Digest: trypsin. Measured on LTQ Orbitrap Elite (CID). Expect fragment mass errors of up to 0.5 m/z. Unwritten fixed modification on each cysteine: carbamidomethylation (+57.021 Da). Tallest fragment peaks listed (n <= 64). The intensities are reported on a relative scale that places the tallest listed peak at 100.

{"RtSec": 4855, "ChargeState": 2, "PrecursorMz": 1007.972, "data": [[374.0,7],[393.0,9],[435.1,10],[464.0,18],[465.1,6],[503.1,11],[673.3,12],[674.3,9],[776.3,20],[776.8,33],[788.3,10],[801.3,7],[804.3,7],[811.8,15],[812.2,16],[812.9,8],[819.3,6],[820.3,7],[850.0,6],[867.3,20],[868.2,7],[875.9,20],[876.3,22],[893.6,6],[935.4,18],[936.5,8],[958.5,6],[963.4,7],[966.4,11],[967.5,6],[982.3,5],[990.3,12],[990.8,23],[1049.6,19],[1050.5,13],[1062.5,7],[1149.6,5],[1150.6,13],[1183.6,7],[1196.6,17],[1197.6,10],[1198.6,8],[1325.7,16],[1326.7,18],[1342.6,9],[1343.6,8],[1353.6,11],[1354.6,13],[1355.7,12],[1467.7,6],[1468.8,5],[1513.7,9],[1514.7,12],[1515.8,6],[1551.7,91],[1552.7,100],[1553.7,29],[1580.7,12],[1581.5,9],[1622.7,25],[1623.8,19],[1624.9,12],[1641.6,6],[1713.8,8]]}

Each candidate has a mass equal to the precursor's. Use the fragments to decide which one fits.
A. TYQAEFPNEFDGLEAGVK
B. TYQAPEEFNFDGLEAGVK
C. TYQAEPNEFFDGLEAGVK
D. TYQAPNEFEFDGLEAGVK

B: TYQAPEEFNFDGLEAGVK. Match counts for b and y ions: 14 for A, 19 for B, 16 for C and 15 for D.

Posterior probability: 0.99
Annotated peaks: y5 = 503.1, y7 = 673.3, y8 = 788.3, y9 = 935.4, y10 = 1049.6, y11 = 1196.6, y12 = 1325.7, y14 = 1551.7, y14^2 = 776.8, y15 = 1622.7, y15^2 = 811.8, y16^2 = 875.9, b3 = 393.0, b7 = 819.3, b8 = 966.4, b11 = 1342.6, b14 = 1641.6, b7-H2O = 801.3, b9-H2O = 1062.5, y9 isotope = 936.5, b8 isotope = 967.5, y10 isotope = 1050.5, y11 isotope = 1197.6, b11 isotope = 1343.6, y14 isotope = 1552.7, y15 isotope = 1623.8